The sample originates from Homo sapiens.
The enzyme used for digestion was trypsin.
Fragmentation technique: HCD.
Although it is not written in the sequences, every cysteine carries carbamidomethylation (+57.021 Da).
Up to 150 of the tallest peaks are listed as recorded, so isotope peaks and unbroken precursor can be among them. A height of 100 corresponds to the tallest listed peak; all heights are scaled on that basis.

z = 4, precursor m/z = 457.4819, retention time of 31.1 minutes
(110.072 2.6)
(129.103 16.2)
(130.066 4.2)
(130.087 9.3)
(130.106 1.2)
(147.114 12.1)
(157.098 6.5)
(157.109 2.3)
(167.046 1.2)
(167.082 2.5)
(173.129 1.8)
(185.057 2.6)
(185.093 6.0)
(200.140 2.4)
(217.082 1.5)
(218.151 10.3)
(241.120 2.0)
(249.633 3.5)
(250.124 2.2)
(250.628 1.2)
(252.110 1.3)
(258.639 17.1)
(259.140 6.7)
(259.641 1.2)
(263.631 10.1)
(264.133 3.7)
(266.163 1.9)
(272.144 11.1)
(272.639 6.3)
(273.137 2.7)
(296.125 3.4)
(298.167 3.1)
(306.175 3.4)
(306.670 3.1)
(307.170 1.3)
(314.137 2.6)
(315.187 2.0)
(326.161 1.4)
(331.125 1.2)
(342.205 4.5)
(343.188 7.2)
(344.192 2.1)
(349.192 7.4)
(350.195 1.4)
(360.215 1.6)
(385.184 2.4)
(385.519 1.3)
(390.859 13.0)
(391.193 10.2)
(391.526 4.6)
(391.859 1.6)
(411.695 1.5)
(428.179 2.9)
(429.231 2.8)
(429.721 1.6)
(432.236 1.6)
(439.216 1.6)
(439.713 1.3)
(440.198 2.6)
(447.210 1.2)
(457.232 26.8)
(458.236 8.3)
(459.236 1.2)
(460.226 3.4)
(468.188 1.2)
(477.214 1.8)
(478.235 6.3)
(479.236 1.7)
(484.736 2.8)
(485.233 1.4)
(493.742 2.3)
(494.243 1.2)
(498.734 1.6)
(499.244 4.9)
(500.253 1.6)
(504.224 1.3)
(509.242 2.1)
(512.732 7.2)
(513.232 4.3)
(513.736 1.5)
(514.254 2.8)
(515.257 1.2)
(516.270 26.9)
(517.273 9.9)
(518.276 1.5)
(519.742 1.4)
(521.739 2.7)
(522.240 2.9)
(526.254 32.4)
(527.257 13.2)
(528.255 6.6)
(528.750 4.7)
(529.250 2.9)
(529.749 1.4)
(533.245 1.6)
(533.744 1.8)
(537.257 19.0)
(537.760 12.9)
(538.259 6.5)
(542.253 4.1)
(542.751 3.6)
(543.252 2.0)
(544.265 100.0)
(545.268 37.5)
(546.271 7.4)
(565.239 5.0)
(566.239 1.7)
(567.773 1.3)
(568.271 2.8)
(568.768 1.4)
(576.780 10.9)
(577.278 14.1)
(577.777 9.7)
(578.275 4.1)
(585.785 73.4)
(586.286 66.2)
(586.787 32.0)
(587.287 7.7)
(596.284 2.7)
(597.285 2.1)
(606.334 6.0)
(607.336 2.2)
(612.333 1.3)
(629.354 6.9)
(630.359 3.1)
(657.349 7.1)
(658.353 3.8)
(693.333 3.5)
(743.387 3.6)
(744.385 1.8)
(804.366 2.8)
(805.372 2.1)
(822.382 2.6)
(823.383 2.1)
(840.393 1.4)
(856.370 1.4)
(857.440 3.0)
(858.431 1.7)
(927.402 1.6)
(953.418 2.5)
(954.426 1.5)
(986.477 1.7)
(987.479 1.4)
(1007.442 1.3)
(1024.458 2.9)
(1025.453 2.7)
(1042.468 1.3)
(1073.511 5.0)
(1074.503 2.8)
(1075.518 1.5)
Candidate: RWNSLPSENHKEMAK [very high]
Modified residues: none; Chemical formula: C78H123N25O24S; Calculated mass: 1825.8894 Da; Share of listed intensity explained: 74%; Protein match: Mitochondrial import receptor subunit TOM34 (TOMM34, Q15785); Protein's organism: Homo sapiens; Neutral mass: 1825.898 Da; Residues the ladder does not order: R1-W2, N3-S4
Explained peaks: 110.072 [Imm-H], 129.103 [y1-H2O+], 130.087 [y1-NH3+], 130.106 [y1-H2O+ 13C], 147.114 [y1+], 157.098 [internal PS-CO], 167.082 [internal PS-H2O], 185.093 [internal PS], 200.140 [y2-H2O+], 217.082 [internal SE], 218.151 [y2+], 252.110 [internal NH], 263.631 [b4-H2O++], 264.133 [b4-H2O++ 13C], 266.163 [internal HK], 272.639 [b4++], 296.125 [internal PSE-H2O], 314.137 [internal PSE], 326.161 [b2-NH3+], 331.125 [internal SEN], 343.188 [b2+], 344.192 [b2+ 13C], 349.192 [y3+], 350.195 [y3+ 13C], 390.859 [y10+++], 391.193 [y10+++ 13C], 391.526 [y10+++ 13C2], 391.859 [y10+++ 13C3], 428.179 [internal PSEN], 460.226 [y4-H2O+], 468.188 [internal SENH], 478.235 [y4+], 479.236 [y4+ 13C], 484.736 [y8-H2O++], 493.742 [y8++], 494.243 [y8++ 13C], 516.270 [a4+], 517.273 [a4+ 13C], 518.276 [a4+ 13C2], 526.254 [b4-H2O+], 527.257 [b4-H2O+ 13C], 537.257 [y9++], 537.760 [y9++ 13C], 538.259 [y9++ 13C2], 544.265 [b4+], 545.268 [b4+ 13C], 546.271 [b4+ 13C2], 565.239 [internal PSENH], 566.239 [internal PSENH 13C], 576.780 [y10-H2O++], 577.278 [y10-NH3++], 577.777 [y10-NH3++ 13C], 578.275 [y10-NH3++ 13C2], 585.785 [y10++], 586.286 [y10++ 13C], 586.787 [y10++ 13C2], 587.287 [y10++ 13C3], 606.334 [y5+], 607.336 [y5+ 13C], 629.354 [a5+], 630.359 [a5+ 13C], 657.349 [b5+], 658.353 [b5+ 13C], 693.333 [internal PSENHK], 743.387 [y6+], 744.385 [y6+ 13C], 857.440 [y7+], 986.477 [y8+], 987.479 [y8+ 13C], 1073.511 [y9+]